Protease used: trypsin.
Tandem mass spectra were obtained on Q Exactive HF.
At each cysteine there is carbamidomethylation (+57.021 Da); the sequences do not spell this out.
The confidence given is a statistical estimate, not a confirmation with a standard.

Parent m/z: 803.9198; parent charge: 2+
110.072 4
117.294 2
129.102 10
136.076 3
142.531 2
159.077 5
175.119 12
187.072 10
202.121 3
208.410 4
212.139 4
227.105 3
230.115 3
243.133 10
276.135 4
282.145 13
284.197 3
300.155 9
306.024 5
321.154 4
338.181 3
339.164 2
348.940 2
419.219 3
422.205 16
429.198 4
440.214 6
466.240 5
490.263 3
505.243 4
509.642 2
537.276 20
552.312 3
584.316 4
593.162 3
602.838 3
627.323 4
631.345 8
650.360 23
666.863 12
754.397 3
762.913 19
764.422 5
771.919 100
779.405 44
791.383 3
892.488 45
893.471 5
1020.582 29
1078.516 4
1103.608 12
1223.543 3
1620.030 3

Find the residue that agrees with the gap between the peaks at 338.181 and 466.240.
The two peaks differ by 128.059; this matches glutamine (Q), residue mass 128.059.

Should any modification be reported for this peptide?
Yes, it carries cyclisation to pyroglutamate on the N-terminus and oxidation on M6.

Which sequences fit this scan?
  [Gln->pyro-Glu]-QVAGTM[Oxidation]KLELAQYR | 0.99

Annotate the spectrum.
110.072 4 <none>
117.294 2 <none>
129.102 10 <none>
136.076 3 <immonium Y>
142.531 2 <none>
159.077 5 <int(GT)>
175.119 12 <y1>
187.072 10 <none>
202.121 3 <none>
208.410 4 <none>
212.139 4 <none>
227.105 3 <none>
230.115 3 <int(AGT)>
243.133 10 <int(LE)>
276.135 4 <int(M[Oxidation]K)>
282.145 13 <b3>
284.197 3 <none>
300.155 9 <none>
306.024 5 <none>
321.154 4 <b4-18>
338.181 3 <y2>
339.164 2 <b4>
348.940 2 <none>
419.219 3 <none>
422.205 16 <b5-18>
429.198 4 <none>
440.214 6 <b5>
466.240 5 <y3>
490.263 3 <none>
505.243 4 <none>
509.642 2 <none>
537.276 20 <y4>
552.312 3 <y9-64^2+>
584.316 4 <y9^2+>
593.162 3 <none>
602.838 3 <none>
627.323 4 <none>
631.345 8 <none>
650.360 23 <y5>
666.863 12 <none>
754.397 3 <none>
762.913 19 <none>
764.422 5 <none>
771.919 100 <precursor-64^2+>
779.405 44 <y6>
791.383 3 <none>
892.488 45 <y7>
893.471 5 <b9-64>
1020.582 29 <y8>
1078.516 4 <none>
1103.608 12 <none>
1223.543 3 <none>
1620.030 3 <none>

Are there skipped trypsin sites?
The enzyme failed to cut after K7, giving a count of 1.